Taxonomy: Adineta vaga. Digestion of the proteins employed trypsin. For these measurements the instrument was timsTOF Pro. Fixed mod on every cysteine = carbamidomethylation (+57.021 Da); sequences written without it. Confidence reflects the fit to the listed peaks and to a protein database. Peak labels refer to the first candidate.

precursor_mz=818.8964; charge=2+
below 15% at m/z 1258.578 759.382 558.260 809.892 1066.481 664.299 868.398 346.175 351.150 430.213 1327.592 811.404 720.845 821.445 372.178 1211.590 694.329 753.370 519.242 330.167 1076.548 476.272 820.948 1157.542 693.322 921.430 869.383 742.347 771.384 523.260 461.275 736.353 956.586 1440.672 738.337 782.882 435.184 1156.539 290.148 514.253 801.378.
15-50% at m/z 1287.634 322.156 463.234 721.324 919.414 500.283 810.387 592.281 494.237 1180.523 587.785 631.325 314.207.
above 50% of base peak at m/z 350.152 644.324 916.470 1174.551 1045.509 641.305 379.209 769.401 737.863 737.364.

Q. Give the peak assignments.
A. 379.209 -> y(3)+ +GFR | 494.237 -> y(4)+ +D | 641.305 -> y(5)+ +F | 769.401 -> y(6)+ +K | 916.470 -> y(7)+ +F | 1045.509 -> y(8)+ +E | 523.260 -> y(8)++ | 1174.551 -> y(9)+ +E | 587.785 -> y(9)++ | 1287.634 -> y(10)+ +L | 644.324 -> y(10)++ | 737.364 -> y(11)++ +W | 350.152 -> b(2)+ +YW | 463.234 -> b(3)+ +L | 592.281 -> b(4)+ +E | 721.324 -> b(5)+ +E | 868.398 -> b(6)+ +F | 1258.578 -> b(9)+ +KFD | 514.253 -> y(8)-H2O++ | 1156.539 -> y(9)-H2O+ | 1157.542 -> y(9)-NH3+ | 322.156 -> a(2)+ | 693.322 -> a(5)+ | 809.892 -> parent-H2O++ | 810.387 -> parent-NH3++ | 372.178 -> internal-LEE | 519.242 -> internal-LEEF | 558.260 -> internal-WLEE | 737.863 -> y(11)++ M+1

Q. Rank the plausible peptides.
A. YWLEEFKFDGFR (prob. 0.99)

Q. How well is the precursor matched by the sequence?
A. The theoretical m/z is 818.8934, which gives an error of +3.7 ppm.